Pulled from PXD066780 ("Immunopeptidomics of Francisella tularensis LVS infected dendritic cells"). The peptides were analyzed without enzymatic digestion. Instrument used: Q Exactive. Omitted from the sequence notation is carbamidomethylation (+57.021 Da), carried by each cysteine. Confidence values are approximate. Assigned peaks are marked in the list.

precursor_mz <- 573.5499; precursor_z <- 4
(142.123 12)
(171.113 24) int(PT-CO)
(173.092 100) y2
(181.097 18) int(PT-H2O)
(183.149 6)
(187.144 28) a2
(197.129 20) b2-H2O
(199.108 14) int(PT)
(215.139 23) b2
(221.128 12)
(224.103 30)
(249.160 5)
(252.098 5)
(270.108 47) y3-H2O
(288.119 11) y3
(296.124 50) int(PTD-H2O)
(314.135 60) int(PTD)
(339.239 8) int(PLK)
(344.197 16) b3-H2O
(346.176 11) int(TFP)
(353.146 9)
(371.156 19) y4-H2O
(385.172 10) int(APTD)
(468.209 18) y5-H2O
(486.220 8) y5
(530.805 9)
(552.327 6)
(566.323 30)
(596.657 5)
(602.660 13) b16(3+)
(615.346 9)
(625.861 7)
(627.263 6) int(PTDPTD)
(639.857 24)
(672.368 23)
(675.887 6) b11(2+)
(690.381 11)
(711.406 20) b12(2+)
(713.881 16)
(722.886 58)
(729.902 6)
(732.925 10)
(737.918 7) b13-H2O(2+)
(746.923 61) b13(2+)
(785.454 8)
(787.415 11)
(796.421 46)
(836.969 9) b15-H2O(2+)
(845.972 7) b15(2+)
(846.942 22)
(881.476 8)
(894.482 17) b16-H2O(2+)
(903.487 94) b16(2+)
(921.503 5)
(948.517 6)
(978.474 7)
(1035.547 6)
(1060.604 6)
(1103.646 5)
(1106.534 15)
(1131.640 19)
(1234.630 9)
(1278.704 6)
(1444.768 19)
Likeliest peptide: ITFPLKQQRHTAAPTDPTDGP 90%
Mods: none
Chemical formula: C101H159N29O32
Calculated mass: 2290.1706 Da
Intensity explained: 60%
Cleavages seen: 8 of 20
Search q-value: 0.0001
Protein: Proteolipid protein 2 (Plp2, Q9R1Q7)
Species: Mus musculus
Precursor neutral mass: 2290.170 Da